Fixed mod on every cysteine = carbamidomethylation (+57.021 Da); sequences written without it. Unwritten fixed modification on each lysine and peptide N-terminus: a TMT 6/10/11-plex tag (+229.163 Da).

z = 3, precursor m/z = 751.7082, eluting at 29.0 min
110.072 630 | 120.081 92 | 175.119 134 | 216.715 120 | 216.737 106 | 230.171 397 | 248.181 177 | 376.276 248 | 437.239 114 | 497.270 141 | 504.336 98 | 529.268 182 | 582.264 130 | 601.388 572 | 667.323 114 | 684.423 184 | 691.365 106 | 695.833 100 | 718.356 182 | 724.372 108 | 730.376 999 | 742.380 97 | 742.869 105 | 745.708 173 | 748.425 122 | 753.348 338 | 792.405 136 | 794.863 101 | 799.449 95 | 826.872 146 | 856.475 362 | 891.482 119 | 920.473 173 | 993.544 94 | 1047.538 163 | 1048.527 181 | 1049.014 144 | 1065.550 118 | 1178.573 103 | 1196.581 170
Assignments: 376.276 = y1 +K, 504.336 = y2 +Q, 601.388 = y3 +P, 748.425 = y4 +M(ox), 920.473 = y6 +GD, 529.268 = y7++ +H, 691.365 = b4, 792.405 = b5 +T, 891.482 = b6 +V, 1065.550 = b8 +SS, 1196.581 = b9 +M, 667.323 = b10++ +H, 695.833 = b11++ +G, 753.348 = b12++ +D, 826.872 = b13++ +M(ox), 684.423 = y4-CH4SO, 799.449 = y5-CH4SO, 856.475 = y6-CH4SO, 497.270 = y7-CH4SO++, 1047.538 = b8-H2O, 1048.527 = b8-NH3, 1178.573 = b9-H2O, 730.376 = prec-CH4SO+++, 745.708 = prec-H2O+++, 110.072 = immonium H, 120.081 = immonium F, 230.171 = cleaved tag
Best hit: EANFTVSSMHGDM(ox)PQK (secure, 99%)
Formula: C90[13C]8H155N23[15N]2O31S2
Theoretical neutral mass: 2252.0971 Da
Precursor mass error: +2.5 ppm
Bonds covered: 11 of 15
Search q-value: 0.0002
Precursor neutral mass: 2252.103 Da
Order taken from the database: E1-F4

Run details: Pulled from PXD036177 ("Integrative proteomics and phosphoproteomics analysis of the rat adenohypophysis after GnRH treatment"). The sample material stems from Rattus norvegicus. Experimental condition: material: adenohypophysis; multiplexed conditions: negative control and GnRH (gonadorelin) treated. Proteins were digested with trypsin. Setup: Q Exactive HF, HCD.